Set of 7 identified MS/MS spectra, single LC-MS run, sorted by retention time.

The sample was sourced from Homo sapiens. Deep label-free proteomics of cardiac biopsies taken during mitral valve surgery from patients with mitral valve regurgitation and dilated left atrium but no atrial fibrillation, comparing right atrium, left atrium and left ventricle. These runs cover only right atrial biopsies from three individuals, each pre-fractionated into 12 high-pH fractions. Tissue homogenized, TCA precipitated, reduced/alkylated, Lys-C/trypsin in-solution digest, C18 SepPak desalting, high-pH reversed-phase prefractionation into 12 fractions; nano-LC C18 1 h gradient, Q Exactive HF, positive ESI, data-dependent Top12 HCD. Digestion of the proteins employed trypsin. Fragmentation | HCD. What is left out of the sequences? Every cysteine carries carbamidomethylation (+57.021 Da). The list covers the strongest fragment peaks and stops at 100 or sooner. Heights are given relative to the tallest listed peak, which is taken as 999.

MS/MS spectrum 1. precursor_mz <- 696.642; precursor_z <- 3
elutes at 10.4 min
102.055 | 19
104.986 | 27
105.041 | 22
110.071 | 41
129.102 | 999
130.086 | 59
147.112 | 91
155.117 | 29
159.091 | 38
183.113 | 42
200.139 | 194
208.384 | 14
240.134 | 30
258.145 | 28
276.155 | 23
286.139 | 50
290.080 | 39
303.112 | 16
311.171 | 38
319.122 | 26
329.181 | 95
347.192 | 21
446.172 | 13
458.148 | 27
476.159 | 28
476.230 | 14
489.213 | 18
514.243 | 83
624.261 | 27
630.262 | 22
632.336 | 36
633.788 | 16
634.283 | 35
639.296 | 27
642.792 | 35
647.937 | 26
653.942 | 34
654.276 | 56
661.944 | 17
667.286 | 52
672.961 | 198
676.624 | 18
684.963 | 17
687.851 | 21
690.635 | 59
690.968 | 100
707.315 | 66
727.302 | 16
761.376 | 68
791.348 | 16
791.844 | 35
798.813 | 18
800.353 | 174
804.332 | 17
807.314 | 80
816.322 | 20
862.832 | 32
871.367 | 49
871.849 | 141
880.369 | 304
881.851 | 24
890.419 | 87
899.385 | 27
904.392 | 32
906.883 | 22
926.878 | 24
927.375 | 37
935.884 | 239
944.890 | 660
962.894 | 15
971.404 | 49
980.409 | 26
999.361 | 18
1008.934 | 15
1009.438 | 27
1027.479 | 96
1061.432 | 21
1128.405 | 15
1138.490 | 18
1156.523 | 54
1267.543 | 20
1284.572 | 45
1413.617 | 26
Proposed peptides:
1. AKECWEQEHEEREAEK (confidence 99%)
Explained intensity: 84%; Bond coverage: 15 of 15
Assigned peaks:
129.102 y1-H2O
944.890 y14^2
880.369 y13^2
935.884 y14-H2O^2
672.961 y15^3
200.139 b2
800.353 y12^2
871.849 y13-NH3^2
690.968 precursor-NH3^3
1027.479 y8
329.181 b3
147.112 y1
890.419 y7
514.243 y8^2
761.376 y6
707.315 y11^2
690.635 precursor-H2O^3
130.086 y1-NH3
1156.523 y9
871.367 b13^2
971.404 b15^2
1284.572 y10
183.113 b2-NH3
110.071 immonium H
290.080 int. EC
159.091 immonium W
311.171 b3-H2O
632.336 y5
642.792 y10^2
634.283 y10-NH3^2
791.844 y12-NH3^2
476.159 int. ECW
258.145 y2-H2O
1009.438 y15^2 isotope
458.148 int. ECW-H2O
1413.617 y11
276.155 y2
906.883 b14^2
630.262 y14^3
347.192 y3
1061.432 b8
1267.543 y10-NH3
102.055 immonium E
489.213 b4
804.332 b6
791.348 y12-H2O^2
633.788 y10-H2O^2
962.894 b15-NH3^2
1008.934 y15^2
476.230 y4

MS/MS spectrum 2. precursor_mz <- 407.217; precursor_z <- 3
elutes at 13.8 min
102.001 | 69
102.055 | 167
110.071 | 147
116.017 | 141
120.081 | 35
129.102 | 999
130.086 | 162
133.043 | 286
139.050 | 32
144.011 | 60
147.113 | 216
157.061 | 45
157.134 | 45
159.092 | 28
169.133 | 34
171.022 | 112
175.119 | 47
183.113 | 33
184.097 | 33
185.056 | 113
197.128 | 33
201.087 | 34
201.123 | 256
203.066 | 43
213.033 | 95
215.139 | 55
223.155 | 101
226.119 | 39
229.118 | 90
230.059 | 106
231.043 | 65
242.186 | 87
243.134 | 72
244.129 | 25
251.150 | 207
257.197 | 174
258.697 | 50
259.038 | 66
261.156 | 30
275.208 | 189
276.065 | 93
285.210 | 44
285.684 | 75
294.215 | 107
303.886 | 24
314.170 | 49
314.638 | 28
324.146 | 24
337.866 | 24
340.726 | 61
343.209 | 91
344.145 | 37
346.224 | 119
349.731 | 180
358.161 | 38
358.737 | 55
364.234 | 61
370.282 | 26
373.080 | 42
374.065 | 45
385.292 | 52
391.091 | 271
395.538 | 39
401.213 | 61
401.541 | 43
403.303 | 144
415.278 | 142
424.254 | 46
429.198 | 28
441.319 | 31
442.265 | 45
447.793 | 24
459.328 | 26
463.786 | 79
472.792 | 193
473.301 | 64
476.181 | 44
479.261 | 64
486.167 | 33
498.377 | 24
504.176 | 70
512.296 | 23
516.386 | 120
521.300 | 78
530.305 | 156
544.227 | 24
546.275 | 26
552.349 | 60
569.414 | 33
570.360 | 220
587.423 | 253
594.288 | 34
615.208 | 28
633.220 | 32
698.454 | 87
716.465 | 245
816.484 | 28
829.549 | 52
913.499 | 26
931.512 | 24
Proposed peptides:
1. CDDLEALKKK (confidence 99%)
Explained intensity: 58%; Bond coverage: 9 of 9
Assigned peaks:
129.102 y1-H2O
133.043 a1
391.091 b3
587.423 y5
716.465 y6
147.113 y1
472.792 y8^2
275.208 y2
349.731 y6-H2O^2
257.197 y2-H2O
102.055 immonium E
130.086 y1-NH3
530.305 y9^2
403.303 y3
415.278 y7^2
516.386 y4
294.215 y5^2
276.065 b2
698.454 y6-H2O
463.786 y8-H2O^2
521.300 y9-H2O^2
504.176 b4
401.213 precursor-H2O^3
358.737 y6^2
385.292 y3-H2O
829.549 y7
258.697 y4^2
314.170 int. LEA
442.265 int. EALK
476.181 a4
401.541 precursor-NH3^3
373.080 b3-H2O
358.161 int. DLE
344.145 int. DDL
486.167 b4-H2O
633.220 b5
441.319 int. ALKK
615.208 b5-H2O
429.198 int. DLEA
370.282 int. LKK
498.377 y4-H2O
Another precursor seems to contribute: HLLDDNGQDKPVKPPTKK (5+), giving b2 251.150, b3 364.234, b4 479.261, y5 570.360, b5 594.288

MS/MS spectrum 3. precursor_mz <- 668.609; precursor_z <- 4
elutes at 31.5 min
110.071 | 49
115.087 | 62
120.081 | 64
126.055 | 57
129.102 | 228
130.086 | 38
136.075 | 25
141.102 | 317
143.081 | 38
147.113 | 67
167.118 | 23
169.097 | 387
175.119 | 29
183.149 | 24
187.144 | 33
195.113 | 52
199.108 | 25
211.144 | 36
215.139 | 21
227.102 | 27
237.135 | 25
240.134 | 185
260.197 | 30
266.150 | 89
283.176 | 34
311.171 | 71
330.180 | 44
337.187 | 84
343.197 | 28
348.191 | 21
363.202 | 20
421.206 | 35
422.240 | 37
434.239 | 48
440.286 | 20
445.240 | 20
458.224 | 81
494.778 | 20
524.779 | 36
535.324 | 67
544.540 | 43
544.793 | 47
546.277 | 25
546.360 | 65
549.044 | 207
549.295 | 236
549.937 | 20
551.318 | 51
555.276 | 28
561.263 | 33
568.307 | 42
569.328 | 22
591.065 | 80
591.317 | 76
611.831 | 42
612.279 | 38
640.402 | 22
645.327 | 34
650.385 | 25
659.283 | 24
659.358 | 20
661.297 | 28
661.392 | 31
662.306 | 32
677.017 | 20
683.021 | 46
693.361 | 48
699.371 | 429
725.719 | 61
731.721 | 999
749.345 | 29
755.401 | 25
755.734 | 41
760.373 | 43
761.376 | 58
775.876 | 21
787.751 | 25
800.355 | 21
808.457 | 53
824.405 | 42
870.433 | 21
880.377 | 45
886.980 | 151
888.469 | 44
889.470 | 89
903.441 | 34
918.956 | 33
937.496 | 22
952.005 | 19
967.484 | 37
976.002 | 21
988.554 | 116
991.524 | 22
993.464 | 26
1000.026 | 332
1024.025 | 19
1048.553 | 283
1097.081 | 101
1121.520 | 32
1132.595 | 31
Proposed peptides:
1. AAPAPAPPPEPERPKEVEFDASKIK (confidence 99%)
Explained intensity: 62%; Bond coverage: 14 of 24
Assigned peaks:
731.721 y19^3
699.371 y18^3
169.097 int. AP
1000.026 y17^2
141.102 int. AP-CO
1048.553 y18^2
129.102 y1-H2O
240.134 b3
886.980 y15^2
1097.081 y19^2
266.150 int. PAP
337.187 int. APAP
311.171 b4
147.113 y1
546.360 y5
120.081 immonium F
115.087 a2
808.457 y7
195.113 int. PP
434.239 int. PAPAP
755.734 y20^3 isotope
130.086 y1-NH3
143.081 b2
421.206 int. PPPE
283.176 a4
1132.595 y20^2
661.392 y6
260.197 y2
227.102 int. PE
787.751 y21^3
755.401 y20^3
199.108 int. PE-CO
167.118 int. PP-CO
937.496 y8
363.202 int. PAPP

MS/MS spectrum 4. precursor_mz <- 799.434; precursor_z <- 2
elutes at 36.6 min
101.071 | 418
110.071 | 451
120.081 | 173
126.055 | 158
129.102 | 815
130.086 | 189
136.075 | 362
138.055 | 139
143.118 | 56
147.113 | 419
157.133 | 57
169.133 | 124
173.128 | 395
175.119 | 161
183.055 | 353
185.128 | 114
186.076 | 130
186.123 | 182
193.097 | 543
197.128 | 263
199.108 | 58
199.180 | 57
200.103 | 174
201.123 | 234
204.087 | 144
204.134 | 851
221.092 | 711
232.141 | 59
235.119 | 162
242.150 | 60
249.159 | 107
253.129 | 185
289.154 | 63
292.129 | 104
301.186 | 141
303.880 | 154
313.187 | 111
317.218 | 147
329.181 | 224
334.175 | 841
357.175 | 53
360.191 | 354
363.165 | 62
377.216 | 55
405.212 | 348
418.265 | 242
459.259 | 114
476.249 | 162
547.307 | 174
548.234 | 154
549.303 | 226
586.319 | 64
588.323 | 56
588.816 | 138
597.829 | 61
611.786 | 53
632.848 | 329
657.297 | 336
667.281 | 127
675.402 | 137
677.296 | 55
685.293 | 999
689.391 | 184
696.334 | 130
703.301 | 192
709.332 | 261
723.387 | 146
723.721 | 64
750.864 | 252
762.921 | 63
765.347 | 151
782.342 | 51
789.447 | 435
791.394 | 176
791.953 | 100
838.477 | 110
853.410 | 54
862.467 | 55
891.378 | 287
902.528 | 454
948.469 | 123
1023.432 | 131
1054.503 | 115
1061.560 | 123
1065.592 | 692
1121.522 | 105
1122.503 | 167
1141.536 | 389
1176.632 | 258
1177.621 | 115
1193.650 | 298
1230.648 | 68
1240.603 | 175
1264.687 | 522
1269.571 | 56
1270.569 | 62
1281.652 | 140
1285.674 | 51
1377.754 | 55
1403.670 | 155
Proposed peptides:
1. GYIAQYLNKETIGK (confidence 99%)
Explained intensity: 51%; Bond coverage: 12 of 13
Assigned peaks:
204.134 y2
334.175 b3
129.102 y1-H2O
221.092 b2
1065.592 y9
193.097 a2
1264.687 y11
902.528 y8
789.447 y7
147.113 y1
101.071 immonium Q
136.075 immonium Y
405.212 b4
632.848 y11^2
1193.650 y10
1176.632 y10-NH3
418.265 y4
130.086 y1-NH3
689.391 y12^2
186.123 y2-H2O
547.307 y5
200.103 int. AQ
476.249 int. YIAQ
317.218 y3
1281.652 b11
588.816 y10-NH3^2
675.402 y6
696.334 b6
185.128 int. IA
313.187 int. IAQ
292.129 int. QY
363.165 int. AQY
157.133 int. IA-CO
588.323 y10-H2O^2
377.216 a4

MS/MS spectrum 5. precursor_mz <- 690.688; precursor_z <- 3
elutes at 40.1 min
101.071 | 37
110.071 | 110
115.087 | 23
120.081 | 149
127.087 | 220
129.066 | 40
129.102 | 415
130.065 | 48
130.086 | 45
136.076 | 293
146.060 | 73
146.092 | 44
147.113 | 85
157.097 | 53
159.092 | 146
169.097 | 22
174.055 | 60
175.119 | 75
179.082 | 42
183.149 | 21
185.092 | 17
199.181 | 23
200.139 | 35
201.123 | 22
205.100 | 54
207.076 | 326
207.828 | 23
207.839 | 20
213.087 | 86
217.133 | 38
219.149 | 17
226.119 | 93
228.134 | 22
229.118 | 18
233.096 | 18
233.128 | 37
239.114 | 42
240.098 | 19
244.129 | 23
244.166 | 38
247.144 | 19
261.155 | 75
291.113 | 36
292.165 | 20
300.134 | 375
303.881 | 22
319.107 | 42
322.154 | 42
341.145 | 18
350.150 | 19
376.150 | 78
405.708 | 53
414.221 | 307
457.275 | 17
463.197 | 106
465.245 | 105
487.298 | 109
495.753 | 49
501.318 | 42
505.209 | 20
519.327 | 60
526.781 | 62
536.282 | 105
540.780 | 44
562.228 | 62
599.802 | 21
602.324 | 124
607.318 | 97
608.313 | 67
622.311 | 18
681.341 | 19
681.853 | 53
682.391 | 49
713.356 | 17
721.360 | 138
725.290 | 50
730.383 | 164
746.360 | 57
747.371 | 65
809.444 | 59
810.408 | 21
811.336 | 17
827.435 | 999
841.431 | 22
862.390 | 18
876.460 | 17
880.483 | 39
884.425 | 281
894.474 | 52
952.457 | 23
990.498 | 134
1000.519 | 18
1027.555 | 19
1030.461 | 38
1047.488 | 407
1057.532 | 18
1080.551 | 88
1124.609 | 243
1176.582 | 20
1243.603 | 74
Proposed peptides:
1. KYKVPDYWYPQDLQAR (confidence 99%)
Explained intensity: 38%; Bond coverage: 9 of 15
Assigned peaks:
827.435 y7
414.221 y7^2
136.076 immonium Y
730.383 y6
159.092 immonium W
990.498 y8
602.324 y5
487.298 y4
1080.551 b8
376.150 int. PDY
175.119 y1
1243.603 b9
562.228 int. PDYW
519.327 b4
405.708 y7-NH3^2
894.474 b7
725.290 int. PDYWY
495.753 y8^2
540.780 b8^2
501.318 b4-H2O
101.071 immonium Q
810.408 y7-NH3
1176.582 y9
292.165 b2
341.145 int. PQD
622.311 b9^2
713.356 y6-NH3
876.460 b7-H2O

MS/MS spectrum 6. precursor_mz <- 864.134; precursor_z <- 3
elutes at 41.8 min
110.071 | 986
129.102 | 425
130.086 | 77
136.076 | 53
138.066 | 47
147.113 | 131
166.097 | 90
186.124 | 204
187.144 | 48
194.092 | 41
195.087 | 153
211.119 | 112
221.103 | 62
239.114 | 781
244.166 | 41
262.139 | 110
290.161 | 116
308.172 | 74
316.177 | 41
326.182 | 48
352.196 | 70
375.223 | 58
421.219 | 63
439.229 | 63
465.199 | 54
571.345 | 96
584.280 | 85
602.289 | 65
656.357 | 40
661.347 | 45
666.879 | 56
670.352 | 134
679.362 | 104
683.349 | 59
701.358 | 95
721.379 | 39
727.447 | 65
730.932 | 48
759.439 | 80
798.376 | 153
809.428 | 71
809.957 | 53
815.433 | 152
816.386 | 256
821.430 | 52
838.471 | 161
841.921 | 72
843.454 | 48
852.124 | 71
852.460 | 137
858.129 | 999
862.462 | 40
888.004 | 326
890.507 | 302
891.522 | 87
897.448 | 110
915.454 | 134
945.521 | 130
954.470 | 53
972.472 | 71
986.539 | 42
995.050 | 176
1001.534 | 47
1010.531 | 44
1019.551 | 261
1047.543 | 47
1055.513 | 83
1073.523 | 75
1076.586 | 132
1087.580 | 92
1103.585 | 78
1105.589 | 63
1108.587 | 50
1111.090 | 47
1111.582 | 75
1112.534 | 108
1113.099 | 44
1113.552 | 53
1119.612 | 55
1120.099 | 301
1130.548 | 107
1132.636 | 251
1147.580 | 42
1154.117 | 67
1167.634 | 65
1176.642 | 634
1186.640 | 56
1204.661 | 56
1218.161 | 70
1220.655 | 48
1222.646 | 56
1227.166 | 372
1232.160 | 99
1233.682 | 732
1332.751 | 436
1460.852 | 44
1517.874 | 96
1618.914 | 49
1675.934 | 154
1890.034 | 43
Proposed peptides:
1. HTLSYVDVGTGKVTLEYRPVIDK (confidence 99%)
Explained intensity: 83%; Bond coverage: 21 of 22
Assigned peaks:
858.129 precursor-H2O^3
110.071 immonium H
239.114 b2
1233.682 y10
1176.642 y21^2
1332.751 y11
129.102 y1-H2O
1227.166 y22^2
888.004 y16^2
890.507 y7
1120.099 y20^2
1019.551 y8
816.386 b7
1132.636 y9
186.124 int. GK
995.050 y18^2
838.471 y15^2
1675.934 y15
798.376 b7-H2O
670.352 b13-H2O^2
915.454 b8
1076.586 y19^2
147.113 y1
945.521 y17^2
211.119 a2
262.139 y2
897.448 b8-H2O
1112.534 b11-H2O
1130.548 b11
679.362 b13^2
1517.874 y13
571.345 y5
701.358 b6
584.280 b5-H2O
1055.513 b10-H2O
759.439 y13^2
130.086 y1-NH3
1111.582 y20-NH3^2
1073.523 b10
972.472 b9
352.196 b3
1218.161 y22-H2O^2
1167.634 y21-H2O^2
727.447 y6
602.289 b5
439.229 b4
421.219 b4-H2O
221.103 b2-H2O
683.349 b6-H2O
375.223 y3
666.879 y11^2
1222.646 b22^2
465.199 int. SYVD
954.470 b9-H2O
136.076 immonium Y
809.957 y14^2
1108.587 b20^2
1618.914 y14
730.932 y12^2
1111.090 y20-H2O^2
1001.534 y8-H2O
1010.531 b18^2
1460.852 y12
1890.034 y17
986.539 y18-NH3^2

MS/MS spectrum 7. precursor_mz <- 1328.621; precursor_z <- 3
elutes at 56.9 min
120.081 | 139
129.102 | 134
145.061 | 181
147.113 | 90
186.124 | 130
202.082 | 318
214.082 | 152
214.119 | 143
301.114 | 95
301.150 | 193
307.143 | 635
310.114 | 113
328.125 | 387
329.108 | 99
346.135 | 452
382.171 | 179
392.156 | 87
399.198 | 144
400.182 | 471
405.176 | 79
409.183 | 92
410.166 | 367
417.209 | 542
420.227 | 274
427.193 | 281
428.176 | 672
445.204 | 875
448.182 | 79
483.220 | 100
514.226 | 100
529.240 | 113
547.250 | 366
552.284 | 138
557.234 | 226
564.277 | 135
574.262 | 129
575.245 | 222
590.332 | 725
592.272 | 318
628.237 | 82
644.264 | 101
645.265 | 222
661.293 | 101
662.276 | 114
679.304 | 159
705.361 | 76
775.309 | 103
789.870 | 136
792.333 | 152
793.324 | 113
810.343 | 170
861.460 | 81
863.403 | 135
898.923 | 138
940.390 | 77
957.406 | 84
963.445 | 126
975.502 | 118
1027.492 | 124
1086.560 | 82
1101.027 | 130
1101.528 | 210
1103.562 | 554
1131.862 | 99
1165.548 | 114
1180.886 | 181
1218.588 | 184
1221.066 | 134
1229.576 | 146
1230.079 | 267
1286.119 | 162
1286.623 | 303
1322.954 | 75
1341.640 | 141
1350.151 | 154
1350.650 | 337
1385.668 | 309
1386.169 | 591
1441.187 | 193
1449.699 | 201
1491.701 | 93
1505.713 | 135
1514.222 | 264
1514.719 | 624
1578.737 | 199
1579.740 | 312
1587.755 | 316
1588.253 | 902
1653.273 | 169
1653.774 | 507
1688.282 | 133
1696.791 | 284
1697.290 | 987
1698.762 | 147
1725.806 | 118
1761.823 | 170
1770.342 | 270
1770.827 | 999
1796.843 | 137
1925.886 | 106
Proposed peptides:
1. GSSNVFSMFEQAQIQEFKEAFSCIDQNRDGIICK (confidence 99%)
Explained intensity: 79%; Bond coverage: 29 of 33
Assigned peaks:
1697.290 y28^2 isotope
1588.253 y26^2 isotope
445.204 b5
590.332 y5
428.176 b5-NH3
307.143 y2
1514.719 y25^2 isotope
1386.169 y23^2 isotope
1103.562 y9
417.209 a5
1653.774 y27^2 isotope
346.135 b4
328.125 b4-H2O
1350.650 y22^2 isotope
202.082 int. SN
592.272 b6
1587.755 y26^2
1579.740 y13 isotope
1385.668 y23^2
1286.623 y21^2 isotope
1696.791 y28^2
427.193 b5-H2O
420.227 y3
1230.079 y20^2 isotope
1514.222 y25^2
575.245 b6-NH3
1101.528 y18^2 isotope
1449.699 y24^2
1578.737 y13
301.150 int. SNV
1441.187 y24-NH3^2
1218.588 y10
145.061 b2
1761.823 y29-NH3^2
810.343 b8
1653.273 y27^2
1286.119 y21^2
679.304 b7
1350.151 y22^2
214.082 b3-H2O
792.333 b8-H2O
1229.576 y20^2
214.119 int. NV
1341.640 y22-NH3^2
120.081 immonium F
898.923 y15^2
552.284 y9^2
1796.843 y15
789.870 y13^2
1505.713 y25-NH3^2
863.403 y14^2
564.277 a6
1221.066 y20-NH3^2
129.102 y1-H2O
1688.282 y28-NH3^2
1101.027 y18^2
186.124 int. NV-CO
574.262 b6-H2O
963.445 y16^2
1027.492 y17^2
975.502 y8
1725.806 y14
1165.548 y19^2
662.276 b7-NH3
793.324 b8-NH3
1925.886 y16
661.293 b7-H2O
329.108 b4-NH3
1491.701 y12
147.113 y1
957.406 b9
861.460 y7
405.176 int. FEQ
940.390 b9-NH3
705.361 y6